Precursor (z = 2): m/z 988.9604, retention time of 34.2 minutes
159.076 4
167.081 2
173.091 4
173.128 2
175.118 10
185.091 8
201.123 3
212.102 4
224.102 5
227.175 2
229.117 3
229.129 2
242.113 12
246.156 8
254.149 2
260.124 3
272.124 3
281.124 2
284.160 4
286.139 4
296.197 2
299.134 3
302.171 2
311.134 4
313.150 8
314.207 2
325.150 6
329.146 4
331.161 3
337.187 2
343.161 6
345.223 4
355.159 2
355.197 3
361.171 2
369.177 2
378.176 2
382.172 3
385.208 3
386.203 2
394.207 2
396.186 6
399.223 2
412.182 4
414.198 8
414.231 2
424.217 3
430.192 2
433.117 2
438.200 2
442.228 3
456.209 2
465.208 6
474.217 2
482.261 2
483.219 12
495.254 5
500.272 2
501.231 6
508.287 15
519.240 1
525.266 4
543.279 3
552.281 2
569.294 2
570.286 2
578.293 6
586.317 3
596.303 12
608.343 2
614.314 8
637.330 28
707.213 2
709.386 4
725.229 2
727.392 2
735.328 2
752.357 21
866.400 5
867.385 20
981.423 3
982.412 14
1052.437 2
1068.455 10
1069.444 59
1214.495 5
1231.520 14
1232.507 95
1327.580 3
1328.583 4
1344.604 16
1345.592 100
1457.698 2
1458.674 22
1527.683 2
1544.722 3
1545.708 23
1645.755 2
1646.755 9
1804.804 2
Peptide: ATGTTSILYSDN(deam)DEYVAR, 98%
PTMs: deamidation on N12; Chemical formula: C84H129N21O34; Calculated mass: 1975.9011 Da; Precursor error: +2.6 ppm; Explained intensity: 70%; Bond coverage: 15 of 17; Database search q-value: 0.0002; Source protein: Candidate alpha amylase Glycoside hydrolase family 13 (Fjoh_1948, A5FII4); Protein positions: 393-410; Taxon: Flavobacterium johnsoniae; Measured neutral mass: 1975.906 Da; Stretches of unproven order: A1-T2, G3-T4
Matched peaks:
- y11, 1345.592
- y10, 1232.507
- y9, 1069.444
- y5, 637.330
- y13, 1545.708
- y12, 1458.674
- y6, 752.357
- y7, 867.385
- y4, 508.287
- y8, 982.412
- int TGT-H2O, 242.113
- y1, 175.118
- y14, 1646.755
- y2, 246.156
- b7-H2O, 614.314
- b5-H2O, 414.198
- b4-H2O, 313.150
- b6-H2O, 501.231
- y10-H2O, 1214.495
- int TSI-H2O, 284.160
- b2, 173.091
- y11-H2O isotope, 1328.583
- y3, 345.223
- b3-H2O, 212.102
- int TG, 159.076
- y11-H2O, 1327.580
- b4, 331.161
- int TGT, 260.124
- int SI, 201.123
- int TSI, 302.171
- y13-H2O, 1527.683
- y2-NH3, 229.129
- int SI-CO, 173.128
- int SIL-H2O, 296.197
- y6-NH3, 735.328
- int TGTT, 361.171
- b8-H2O, 727.392
- int SDN(deam)D, 433.117
- int IL, 227.175
- int SIL, 314.207
- y16, 1804.804
- b6, 519.240

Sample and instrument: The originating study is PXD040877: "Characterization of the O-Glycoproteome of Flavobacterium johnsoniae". Species sampled: Flavobacterium johnsoniae UW101. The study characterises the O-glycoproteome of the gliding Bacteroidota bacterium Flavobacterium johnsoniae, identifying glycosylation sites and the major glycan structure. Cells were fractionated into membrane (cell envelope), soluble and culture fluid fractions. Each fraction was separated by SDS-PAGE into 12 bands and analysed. Sample details: strain: UW101; extract: SDS-PAGE gel bands, trypsin digest. The digesting enzyme was trypsin. Data were collected on Orbitrap Fusion Lumos.